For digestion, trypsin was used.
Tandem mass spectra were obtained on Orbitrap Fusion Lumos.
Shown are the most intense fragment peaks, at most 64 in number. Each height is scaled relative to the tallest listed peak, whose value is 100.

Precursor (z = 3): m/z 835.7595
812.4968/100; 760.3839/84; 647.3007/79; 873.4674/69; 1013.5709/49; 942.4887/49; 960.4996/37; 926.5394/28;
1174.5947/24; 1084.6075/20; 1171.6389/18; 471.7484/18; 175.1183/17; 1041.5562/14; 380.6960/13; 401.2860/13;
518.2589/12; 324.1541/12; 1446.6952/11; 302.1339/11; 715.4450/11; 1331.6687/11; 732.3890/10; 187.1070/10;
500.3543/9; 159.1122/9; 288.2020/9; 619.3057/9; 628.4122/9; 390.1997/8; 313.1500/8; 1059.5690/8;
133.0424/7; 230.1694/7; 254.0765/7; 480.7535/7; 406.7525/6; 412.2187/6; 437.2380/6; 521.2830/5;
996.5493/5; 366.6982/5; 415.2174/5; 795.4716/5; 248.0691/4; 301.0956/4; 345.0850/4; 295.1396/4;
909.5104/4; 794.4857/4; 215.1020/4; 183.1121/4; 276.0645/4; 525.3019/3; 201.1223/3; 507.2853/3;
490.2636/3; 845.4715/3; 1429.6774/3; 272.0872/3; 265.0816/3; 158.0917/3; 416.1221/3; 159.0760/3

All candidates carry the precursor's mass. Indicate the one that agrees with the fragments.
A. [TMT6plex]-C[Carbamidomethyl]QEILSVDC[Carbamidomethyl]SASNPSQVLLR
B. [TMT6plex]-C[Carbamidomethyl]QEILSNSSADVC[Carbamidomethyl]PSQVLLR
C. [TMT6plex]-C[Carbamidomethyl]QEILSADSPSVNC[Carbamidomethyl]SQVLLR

Candidate A, [TMT6plex]-C[Carbamidomethyl]QEILSVDC[Carbamidomethyl]SASNPSQVLLR.

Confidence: 0.99
Peaks accounted for:
- y_1, 175.1183
- y_2, 288.2020
- y_3, 401.2860
- y_4, 500.3543
- y_5, 628.4122
- y_6, 715.4450
- y_7, 812.4968
- y_7^2, 406.7525
- y_8, 926.5394
- y_9, 1013.5709
- y_9^2, 507.2853
- y_10, 1084.6075
- y_11, 1171.6389
- y_12, 1331.6687
- y_13, 1446.6952
- b_1, 390.1997
- b_2, 518.2589
- b_3, 647.3007
- b_4, 760.3839
- b_5, 873.4674
- b_6, 960.4996
- b_7, 1059.5690
- b_8, 1174.5947
- y_1-NH3, 158.0917
- y_7-H2O, 794.4857
- y_7-NH3, 795.4716
- y_8-NH3, 909.5104
- y_9-NH3, 996.5493
- y_13-NH3, 1429.6774
- b_6-H2O, 942.4887
- b_7-H2O, 1041.5562
- a_2, 490.2636
- a_3, 619.3057
- a_4, 732.3890
- a_5, 845.4715
- SA internal, 159.0760
- SV-CO internal, 159.1122
- LS-H2O internal, 183.1121
- SV internal, 187.1070
- LS internal, 201.1223
- VD internal, 215.1020
- C[Carbamidomethyl]S internal, 248.0691
- DC[Carbamidomethyl] internal, 276.0645
- PSQ-H2O internal, 295.1396
- SVD internal, 302.1339
- PSQ internal, 313.1500
- PSQV internal, 412.2187
- LSVD internal, 415.2174
- PSQVL internal, 525.3019
- C(cam) immonium, 133.0424
- tag ion, 230.1694